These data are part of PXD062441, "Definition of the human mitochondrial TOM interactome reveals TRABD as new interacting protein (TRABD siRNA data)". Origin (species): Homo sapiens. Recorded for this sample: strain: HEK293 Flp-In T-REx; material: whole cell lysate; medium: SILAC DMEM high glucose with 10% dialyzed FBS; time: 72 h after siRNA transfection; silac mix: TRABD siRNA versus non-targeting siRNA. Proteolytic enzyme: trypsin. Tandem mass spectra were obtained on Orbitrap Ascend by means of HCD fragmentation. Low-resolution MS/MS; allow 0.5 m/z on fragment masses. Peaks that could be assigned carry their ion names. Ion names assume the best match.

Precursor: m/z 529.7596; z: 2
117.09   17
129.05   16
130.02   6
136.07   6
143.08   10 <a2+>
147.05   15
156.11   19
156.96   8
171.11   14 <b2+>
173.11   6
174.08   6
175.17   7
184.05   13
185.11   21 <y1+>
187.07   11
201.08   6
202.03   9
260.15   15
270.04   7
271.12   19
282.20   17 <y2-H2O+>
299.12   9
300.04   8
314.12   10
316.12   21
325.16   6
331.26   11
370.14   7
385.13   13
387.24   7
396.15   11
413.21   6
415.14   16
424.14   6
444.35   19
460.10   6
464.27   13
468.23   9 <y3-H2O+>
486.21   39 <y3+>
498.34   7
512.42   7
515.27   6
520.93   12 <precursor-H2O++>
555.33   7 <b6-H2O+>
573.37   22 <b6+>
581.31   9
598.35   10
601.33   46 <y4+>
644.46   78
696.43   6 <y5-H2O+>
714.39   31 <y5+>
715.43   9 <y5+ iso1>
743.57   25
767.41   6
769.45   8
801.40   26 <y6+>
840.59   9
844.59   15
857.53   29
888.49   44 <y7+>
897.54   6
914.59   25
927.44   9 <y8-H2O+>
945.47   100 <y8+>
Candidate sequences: {"LGSSLDWDR[Label:13C(6)15N(4)]": "99%"}
Calculated monoisotopic mass: 1057.5068 Da
Error: -2.0 ppm
Intensity explained: 42%
Bond coverage: 7 of 8
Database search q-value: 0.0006
Neutral mass: 1057.505 Da
Residues whose order the peaks leave open: W7-D8